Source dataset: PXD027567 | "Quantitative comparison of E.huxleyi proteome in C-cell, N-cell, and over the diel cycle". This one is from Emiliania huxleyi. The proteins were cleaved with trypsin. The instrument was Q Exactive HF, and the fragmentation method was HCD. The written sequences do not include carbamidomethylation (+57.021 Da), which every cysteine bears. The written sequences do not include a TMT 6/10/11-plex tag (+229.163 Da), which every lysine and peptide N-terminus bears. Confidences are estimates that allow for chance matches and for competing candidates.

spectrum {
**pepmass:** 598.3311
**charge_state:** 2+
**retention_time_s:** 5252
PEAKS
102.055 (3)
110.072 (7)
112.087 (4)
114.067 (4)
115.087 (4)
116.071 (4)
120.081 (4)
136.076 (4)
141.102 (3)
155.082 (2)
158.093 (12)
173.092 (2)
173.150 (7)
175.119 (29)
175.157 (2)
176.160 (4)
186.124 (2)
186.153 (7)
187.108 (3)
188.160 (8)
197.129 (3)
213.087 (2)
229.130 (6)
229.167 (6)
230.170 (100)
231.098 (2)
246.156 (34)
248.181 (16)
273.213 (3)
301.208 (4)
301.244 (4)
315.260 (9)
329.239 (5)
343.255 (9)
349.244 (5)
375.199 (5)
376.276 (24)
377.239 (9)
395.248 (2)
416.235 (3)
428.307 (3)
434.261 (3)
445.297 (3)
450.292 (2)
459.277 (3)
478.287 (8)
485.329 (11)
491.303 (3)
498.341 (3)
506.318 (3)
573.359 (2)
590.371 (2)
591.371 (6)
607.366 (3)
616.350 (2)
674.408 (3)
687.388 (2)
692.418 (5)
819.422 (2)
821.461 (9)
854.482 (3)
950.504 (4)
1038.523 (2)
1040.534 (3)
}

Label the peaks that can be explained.
y1 175.119 | y2 246.156 | y3 375.199 | y7 819.422 | b1 377.239 | b2 478.287 | b3 591.371 | b4 692.418 | b5 821.461 | b6 950.504 | y1-NH3 158.093 | y2-NH3 229.130 | b3-H2O 573.359 | b4-H2O 674.408 | a1 349.244 | a2 450.292 | immonium E 102.055 | immonium R-NH3 112.087 | immonium F 120.081 | whole tag 230.170

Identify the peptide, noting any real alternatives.
FTLTEEAR (99%)

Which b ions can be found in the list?
b1, b2, b3, b4, b5 and b6.